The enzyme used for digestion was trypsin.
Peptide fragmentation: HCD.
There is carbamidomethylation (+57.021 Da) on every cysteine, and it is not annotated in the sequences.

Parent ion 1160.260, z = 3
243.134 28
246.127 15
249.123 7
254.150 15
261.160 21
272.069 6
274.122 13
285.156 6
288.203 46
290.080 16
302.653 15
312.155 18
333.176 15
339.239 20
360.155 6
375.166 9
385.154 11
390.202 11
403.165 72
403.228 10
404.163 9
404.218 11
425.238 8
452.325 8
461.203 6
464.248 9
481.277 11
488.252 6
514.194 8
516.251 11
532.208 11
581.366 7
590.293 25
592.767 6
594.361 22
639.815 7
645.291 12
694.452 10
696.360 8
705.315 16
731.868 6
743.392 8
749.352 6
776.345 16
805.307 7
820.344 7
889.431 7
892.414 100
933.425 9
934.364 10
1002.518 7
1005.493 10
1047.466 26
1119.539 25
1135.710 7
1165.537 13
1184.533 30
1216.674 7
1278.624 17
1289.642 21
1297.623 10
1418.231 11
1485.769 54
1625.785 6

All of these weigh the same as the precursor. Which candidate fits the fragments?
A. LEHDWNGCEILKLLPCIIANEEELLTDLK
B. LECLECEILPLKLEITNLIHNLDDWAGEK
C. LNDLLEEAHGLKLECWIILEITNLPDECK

It is B, LECLECEILPLKLEITNLIHNLDDWAGEK.

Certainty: high
Labelled peaks:
| m/z | ion |
|---|---|
| 243.13 | b2 |
| 333.18 | y3 |
| 339.24 | int. PLK |
| 375.17 | a3 |
| 385.15 | b3-H2O |
| 403.17 | b3 |
| 404.22 | y4 |
| 452.33 | int. LPLK |
| 488.25 | a4 |
| 516.25 | b4 |
| 532.21 | int. ECLE |
| 581.37 | int. PLKLE |
| 590.29 | y5 |
| 592.77 | y10++ |
| 645.29 | b5 |
| 694.45 | int. PLKLEI |
| 705.32 | y6 |
| 805.31 | b6 |
| 820.34 | y7 |
| 933.43 | y8 |
| 934.36 | b7 |
| 1047.47 | b8 |
| 1184.53 | y10 |
| 1216.67 | b20++ |
| 1297.62 | y11 |
| 1625.79 | y14 |